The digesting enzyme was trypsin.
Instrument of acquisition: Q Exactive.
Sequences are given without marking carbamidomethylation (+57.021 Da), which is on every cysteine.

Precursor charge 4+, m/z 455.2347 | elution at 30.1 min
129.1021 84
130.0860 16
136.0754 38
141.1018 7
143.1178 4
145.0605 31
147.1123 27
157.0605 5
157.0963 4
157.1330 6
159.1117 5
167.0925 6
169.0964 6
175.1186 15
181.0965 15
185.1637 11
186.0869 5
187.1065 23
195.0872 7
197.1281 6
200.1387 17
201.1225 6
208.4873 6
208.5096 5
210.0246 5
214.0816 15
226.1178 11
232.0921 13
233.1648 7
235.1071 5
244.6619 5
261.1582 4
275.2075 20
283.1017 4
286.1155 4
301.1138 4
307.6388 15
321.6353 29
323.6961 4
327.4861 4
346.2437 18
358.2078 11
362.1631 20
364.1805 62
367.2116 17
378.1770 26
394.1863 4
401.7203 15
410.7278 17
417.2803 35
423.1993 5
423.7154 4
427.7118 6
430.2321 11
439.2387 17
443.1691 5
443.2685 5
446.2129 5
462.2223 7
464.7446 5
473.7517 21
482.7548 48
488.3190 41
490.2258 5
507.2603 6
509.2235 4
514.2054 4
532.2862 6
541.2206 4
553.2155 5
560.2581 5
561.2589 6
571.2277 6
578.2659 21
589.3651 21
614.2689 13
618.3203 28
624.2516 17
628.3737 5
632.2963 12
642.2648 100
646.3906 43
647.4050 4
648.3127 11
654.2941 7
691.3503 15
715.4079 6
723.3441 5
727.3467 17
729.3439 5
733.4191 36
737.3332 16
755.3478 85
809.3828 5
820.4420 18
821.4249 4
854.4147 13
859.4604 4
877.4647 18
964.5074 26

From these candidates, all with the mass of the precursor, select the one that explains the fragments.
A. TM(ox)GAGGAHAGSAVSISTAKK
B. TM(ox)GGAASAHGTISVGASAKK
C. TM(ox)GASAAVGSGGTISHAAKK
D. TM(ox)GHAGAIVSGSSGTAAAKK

D, peptide TM(ox)GHAGAIVSGSSGTAAAKK. b and y ions matched: 4 for A, 3 for B, 4 for C and 29 for D.

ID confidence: 0.99
Interpreted peaks:
- 147.1123: y1 +K
- 275.2075: y2 +K
- 346.2437: y3 +A
- 417.2803: y4 +A
- 488.3190: y5 +A
- 244.6619: y5++
- 589.3651: y6 +T
- 197.1281: y6+++
- 646.3906: y7 +G
- 323.6961: y7++
- 733.4191: y8 +S
- 367.2116: y8++
- 820.4420: y9 +S
- 410.7278: y9++
- 877.4647: y10 +G
- 439.2387: y10++
- 964.5074: y11 +S
- 482.7548: y11++
- 532.2862: y12++ +V
- 443.1691: b4
- 514.2054: b5 +A
- 571.2277: b6 +G
- 286.1155: b6++
- 642.2648: b7 +A
- 321.6353: b7++
- 755.3478: b8 +I
- 378.1770: b8++
- 854.4147: b9 +V
- 427.7118: b9++
- 129.1021: y1-H2O
- 130.0860: y1-NH3
- 628.3737: y7-H2O
- 715.4079: y8-H2O
- 358.2078: y8-H2O++
- 401.7203: y9-H2O++
- 859.4604: y10-H2O
- 430.2321: y10-H2O++
- 473.7517: y11-H2O++
- 553.2155: b6-H2O
- 578.2659: b7-CH4SO
- 624.2516: b7-H2O
- 691.3503: b8-CH4SO
- 737.3332: b8-H2O
- 462.2223: b10-H2O++
- 614.2689: a7
- 145.0605: int SG
- 159.1117: int VS-CO
- 167.0925: int GH-CO
- 169.0964: int VS-H2O
- 187.1065: int VS
- 195.0872: int GH
- 200.1387: int AK
- 214.0816: int SGS-H2O
- 232.0921: int SGS